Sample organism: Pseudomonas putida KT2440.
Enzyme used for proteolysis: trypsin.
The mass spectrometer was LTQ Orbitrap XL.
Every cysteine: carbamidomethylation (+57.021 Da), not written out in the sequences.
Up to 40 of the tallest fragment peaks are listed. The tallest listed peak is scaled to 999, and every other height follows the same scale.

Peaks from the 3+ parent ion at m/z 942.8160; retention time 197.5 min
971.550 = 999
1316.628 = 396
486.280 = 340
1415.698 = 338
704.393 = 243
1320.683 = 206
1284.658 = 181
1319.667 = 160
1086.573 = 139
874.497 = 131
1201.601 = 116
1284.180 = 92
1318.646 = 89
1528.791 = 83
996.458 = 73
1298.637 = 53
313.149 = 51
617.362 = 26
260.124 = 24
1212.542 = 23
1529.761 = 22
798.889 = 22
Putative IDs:
* TGTPNTAEGDKILIVDDDPGLSSLLER [90%]
PTMs: none
Calculated mass: 2825.4294 Da
Share of listed intensity explained: 80%
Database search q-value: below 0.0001
Protein: DNA-binding dual transcriptional regulator OmpR (ompR, Q88R87)
Position in protein: 2-28
Taxon: Pseudomonas putida
Observed mass: 2825.426 Da
Stretches of unproven order: T1-T3, P4-L13, G20-L21, S23-R27
Explained peaks: y9 971.550 | y12 1316.628 | y9++ 486.280 | y13 1415.698 | y6 704.393 | y10 1086.573 | y8 874.497 | y11 1201.601 | y24++ 1284.180 | y14 1528.791 | b13 1298.637 | int(TPN) 313.149 | y5 617.362 | b3 260.124